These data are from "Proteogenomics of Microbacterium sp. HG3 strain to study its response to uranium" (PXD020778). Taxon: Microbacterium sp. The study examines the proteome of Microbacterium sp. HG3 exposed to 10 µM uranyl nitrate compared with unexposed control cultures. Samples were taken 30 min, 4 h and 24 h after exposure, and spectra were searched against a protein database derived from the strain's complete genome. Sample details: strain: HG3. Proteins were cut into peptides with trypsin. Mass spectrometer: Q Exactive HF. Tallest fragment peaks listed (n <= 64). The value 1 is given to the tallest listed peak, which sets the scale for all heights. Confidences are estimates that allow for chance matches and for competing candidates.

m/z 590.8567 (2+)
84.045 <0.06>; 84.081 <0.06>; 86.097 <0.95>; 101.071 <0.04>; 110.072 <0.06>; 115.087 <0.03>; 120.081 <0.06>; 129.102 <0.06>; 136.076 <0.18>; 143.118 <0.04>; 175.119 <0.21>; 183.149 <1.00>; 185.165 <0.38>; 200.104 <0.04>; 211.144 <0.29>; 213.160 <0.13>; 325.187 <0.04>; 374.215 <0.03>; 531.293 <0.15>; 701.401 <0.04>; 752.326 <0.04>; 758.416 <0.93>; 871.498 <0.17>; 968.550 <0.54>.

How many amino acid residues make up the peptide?
Residues: 12.

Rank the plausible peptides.
VIPIGGLGEIGR
Est. probability: 0.99

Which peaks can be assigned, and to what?
84.045 immonium E-H2O; 86.097 immonium L/I; 175.119 y1; 183.149 int IP-CO; 185.165 a2; 211.144 int IP; 213.160 b2; 325.187 int PIGG; 531.293 y5; 701.401 y7; 758.416 y8; 871.498 y9; 968.550 y10